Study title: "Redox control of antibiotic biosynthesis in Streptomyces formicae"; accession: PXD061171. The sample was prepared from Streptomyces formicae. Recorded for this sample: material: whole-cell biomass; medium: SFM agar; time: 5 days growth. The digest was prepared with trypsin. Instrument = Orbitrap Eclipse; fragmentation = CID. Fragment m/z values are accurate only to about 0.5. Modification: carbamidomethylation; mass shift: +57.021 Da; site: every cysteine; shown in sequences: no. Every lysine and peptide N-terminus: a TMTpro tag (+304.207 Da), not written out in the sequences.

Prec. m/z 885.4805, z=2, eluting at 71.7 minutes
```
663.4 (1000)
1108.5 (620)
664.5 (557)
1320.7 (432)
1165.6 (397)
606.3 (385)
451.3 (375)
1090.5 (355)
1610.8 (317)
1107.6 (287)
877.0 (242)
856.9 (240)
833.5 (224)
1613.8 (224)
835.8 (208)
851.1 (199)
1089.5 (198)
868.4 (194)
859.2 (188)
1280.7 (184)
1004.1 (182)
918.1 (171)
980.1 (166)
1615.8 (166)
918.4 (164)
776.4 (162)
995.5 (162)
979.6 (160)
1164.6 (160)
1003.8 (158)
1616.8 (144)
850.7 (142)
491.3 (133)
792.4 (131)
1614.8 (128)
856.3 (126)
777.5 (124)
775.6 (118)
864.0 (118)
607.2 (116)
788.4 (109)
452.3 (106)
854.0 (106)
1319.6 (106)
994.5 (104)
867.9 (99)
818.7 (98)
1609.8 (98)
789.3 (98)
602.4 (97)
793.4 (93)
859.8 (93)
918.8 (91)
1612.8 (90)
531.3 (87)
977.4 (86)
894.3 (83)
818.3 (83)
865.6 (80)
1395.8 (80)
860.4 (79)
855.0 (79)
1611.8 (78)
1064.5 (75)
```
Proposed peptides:
1) ADDWTTLPDK, 0.99
Calculated monoisotopic mass: 1768.9493 Da; Mass error: -1.6 ppm; Bonds covered: 6 of 9; Cleavage: one end was not made by the enzyme; Residues whose order the peaks leave open: A1-D2, P8-D9
Identified fragments:
y1: 451.3
y1 iso1: 452.3
b2: 491.3
b3: 606.3
b3 iso1: 607.2
y3: 663.4
y3 iso1: 664.5
y4: 776.4
b4: 792.4
b6: 994.5
b7-H2O: 1089.5
b7: 1107.6
y7: 1164.6
b9: 1319.6